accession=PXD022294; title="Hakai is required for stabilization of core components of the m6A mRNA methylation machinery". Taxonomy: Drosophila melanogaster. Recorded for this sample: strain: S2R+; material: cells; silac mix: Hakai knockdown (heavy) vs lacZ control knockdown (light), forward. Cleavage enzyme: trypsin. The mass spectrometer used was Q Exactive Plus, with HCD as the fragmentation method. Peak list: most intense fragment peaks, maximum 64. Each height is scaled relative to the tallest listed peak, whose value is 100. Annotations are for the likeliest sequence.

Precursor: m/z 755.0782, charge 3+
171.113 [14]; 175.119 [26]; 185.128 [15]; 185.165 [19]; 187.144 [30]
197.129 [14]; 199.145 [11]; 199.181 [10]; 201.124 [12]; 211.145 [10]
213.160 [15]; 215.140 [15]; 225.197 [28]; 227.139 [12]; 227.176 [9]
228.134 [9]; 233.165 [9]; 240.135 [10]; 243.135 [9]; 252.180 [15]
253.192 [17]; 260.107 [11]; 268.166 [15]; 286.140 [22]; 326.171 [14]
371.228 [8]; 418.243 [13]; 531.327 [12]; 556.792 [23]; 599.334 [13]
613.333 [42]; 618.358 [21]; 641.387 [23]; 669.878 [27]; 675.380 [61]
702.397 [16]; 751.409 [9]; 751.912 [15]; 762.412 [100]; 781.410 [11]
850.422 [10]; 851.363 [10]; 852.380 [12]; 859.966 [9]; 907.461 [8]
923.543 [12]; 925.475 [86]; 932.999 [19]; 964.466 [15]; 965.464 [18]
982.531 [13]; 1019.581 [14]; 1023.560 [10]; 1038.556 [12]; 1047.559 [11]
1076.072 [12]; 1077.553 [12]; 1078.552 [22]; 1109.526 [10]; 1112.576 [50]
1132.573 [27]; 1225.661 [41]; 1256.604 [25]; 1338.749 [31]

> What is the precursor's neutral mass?
Multiplying (m/z − 1.00728) by 3 gives a neutral mass of 2262.213 Da.

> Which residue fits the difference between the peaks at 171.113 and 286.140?
Observed 115.027, residue mass 115.027, matched to aspartate (D).

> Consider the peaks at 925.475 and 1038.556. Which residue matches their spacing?
The spacing of 113.081 matches leucine or isoleucine (L/I), whose residue mass is 113.084.

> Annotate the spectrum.
762.412 y8, 925.475 y9, 675.380 y7, 1112.576 b10, 613.333 b11(2+), 1225.661 b11, 1338.749 b12, 187.144 internal-LT-CO, 669.878 b12(2+), 175.119 y1, 556.792 b10(2+), 286.140 b3, 618.358 y6, 932.999 y17(2+), 702.397 b6, 215.140 internal-LT, 751.912 b13(2+) iso1, 197.129 internal-LT-H2O, 171.113 b2, 418.243 y4, 1038.556 y10, 201.124 internal-SL, 531.327 y5, 781.410 y15(2+), 199.181 internal-IL-CO, 227.176 internal-IL, 751.409 b13(2+), 907.461 y9-H2O

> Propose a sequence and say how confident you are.
1. LGDLFRPPTDILYSGSLTAAR: 99%

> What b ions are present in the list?
b2, b3, b6, b10, b11, b12 and b13.

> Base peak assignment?
The ion y8 accounts for m/z 762.412: the last 8 residues (SGSLTAAR), charge 1+.

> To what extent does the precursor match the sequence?
We calculate m/z 755.0742, so the error is +5.3 ppm.

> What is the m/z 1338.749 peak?
The ion observed at m/z 1338.749 is b12. It represents the first 12 residues (LGDLFRPPTDIL), charge 1+.